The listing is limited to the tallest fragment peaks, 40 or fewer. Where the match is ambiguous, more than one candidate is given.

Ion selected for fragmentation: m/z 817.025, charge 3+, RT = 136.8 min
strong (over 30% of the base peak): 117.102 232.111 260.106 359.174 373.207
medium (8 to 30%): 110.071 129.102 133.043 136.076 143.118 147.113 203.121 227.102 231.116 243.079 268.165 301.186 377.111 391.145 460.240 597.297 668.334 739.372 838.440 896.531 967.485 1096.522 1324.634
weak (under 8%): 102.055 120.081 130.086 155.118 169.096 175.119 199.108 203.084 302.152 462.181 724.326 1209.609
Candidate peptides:
* VC(+57.02)VMASSEGGM(+15.99)DIEEVAAHSPEK [weak, 60%]
* VC(+57.02)VM(+15.99)ASSEGGMDIEEVAAHSPEK [weak, 40%]
Protein match: Succinate--CoA ligase [ADP-forming] subunit beta (sucC, Q7WKM5); Protein positions: 121-143; Measured neutral mass: 2448.053 Da
What each peak is (top candidate):
b2 260.106
a2 232.111
b3 359.174
y3 373.207
y4 460.240
y10 1096.522
y7 739.372
y5 597.297
y1 147.113
y1-H2O 129.102
y6 668.334
int(PE) 227.102
y8 838.440
int(VM) 231.116
y9 967.485
Imm-H 110.071
int(VM-CO) 203.121
Imm-C(cam) 133.043
int(C(+57.02)VM) 391.145
y12 1324.634
int(GGM(+15.99)D) 377.111
int(MA) 203.084
y11 1209.609
int(PE-CO) 199.108
int(C(+57.02)VMA) 462.181
int(VMA) 302.152
y1-NH3 130.086
Imm-E 102.055

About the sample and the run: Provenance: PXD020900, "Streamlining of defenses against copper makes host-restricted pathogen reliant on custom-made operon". Organism of origin: Bordetella bronchiseptica. Experimental condition: material: cells; medium: Stainer-Scholte medium. Proteins were subjected to digestion with trypsin. MS/MS acquired on Q Exactive.